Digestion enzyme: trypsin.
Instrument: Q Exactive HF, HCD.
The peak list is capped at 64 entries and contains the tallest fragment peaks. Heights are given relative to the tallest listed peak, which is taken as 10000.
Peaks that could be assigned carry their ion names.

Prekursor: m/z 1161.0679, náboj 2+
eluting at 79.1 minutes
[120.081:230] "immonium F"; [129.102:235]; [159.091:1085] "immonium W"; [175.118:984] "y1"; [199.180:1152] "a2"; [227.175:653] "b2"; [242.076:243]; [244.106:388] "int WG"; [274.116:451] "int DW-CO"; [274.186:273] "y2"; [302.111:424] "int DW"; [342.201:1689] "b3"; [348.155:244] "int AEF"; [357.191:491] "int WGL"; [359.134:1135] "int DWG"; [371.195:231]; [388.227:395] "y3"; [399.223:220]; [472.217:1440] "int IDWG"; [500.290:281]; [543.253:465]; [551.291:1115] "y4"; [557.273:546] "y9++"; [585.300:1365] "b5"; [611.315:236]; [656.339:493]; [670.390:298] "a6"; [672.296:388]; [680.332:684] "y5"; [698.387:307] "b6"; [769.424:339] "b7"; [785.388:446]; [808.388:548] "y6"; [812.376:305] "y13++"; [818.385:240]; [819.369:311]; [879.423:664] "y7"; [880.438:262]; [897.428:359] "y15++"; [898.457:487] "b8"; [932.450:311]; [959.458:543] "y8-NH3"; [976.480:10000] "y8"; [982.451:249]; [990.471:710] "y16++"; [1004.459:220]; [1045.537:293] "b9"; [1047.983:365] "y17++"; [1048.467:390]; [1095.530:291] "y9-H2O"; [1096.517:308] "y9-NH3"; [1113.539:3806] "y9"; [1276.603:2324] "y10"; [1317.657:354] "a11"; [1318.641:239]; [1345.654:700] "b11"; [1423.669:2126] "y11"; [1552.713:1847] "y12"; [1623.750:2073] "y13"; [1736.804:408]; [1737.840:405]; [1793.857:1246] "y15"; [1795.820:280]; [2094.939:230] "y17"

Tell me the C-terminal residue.
It is arginine (R).

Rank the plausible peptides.
LIDWGLAEFYHPAQEYNVR
Reliability: near certain

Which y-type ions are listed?
y1, y2, y3, y4, y5, y6, y7, y8, y9, y10, y11, y12, y13, y15, y16 and y17.

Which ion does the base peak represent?
It is y8 at m/z 976.480: the last 8 residues (PAQEYNVR), charge 1+.